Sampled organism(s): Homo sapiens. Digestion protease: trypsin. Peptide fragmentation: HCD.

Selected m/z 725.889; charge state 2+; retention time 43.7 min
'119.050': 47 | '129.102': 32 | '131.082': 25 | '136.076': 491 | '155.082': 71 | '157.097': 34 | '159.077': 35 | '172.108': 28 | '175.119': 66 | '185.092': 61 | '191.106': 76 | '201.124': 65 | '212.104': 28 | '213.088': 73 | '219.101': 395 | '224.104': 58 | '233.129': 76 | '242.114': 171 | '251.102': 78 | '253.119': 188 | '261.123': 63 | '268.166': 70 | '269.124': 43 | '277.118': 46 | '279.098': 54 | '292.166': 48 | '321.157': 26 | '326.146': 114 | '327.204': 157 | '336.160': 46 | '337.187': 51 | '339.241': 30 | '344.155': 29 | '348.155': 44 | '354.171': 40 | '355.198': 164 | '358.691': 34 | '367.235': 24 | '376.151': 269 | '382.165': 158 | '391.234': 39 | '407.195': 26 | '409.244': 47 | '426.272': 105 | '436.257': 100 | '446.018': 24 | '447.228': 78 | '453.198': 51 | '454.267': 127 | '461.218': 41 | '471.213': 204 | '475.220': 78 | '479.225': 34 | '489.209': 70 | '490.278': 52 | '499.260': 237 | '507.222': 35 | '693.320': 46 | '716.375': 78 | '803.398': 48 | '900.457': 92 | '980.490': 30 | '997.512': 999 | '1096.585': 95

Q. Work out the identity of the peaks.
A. y(1) 175.119, y(4) 490.278, y(6) 716.375, y(8) 900.457, y(9) 997.512, y(9)^2+ 499.260, y(10) 1096.585, b(2) 185.092, b(3) 242.114, b(4) 355.198, b(5) 454.267, y(9)-17 980.490, b(3)-18 224.104, b(4)-18 337.187, b(5)-18 436.257, a(2) 157.097, a(4) 327.204, a(5) 426.272, int PGL 268.166, int EFA 348.155, int PGLV 367.235

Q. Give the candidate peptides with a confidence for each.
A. SPGLVPPSPEFAPR - 99%

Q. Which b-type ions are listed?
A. b2, b3, b4 and b5.

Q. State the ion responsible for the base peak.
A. m/z 997.512 is labelled y(9), which refers to the last 9 residues (PPSPEFAPR), charge 1+.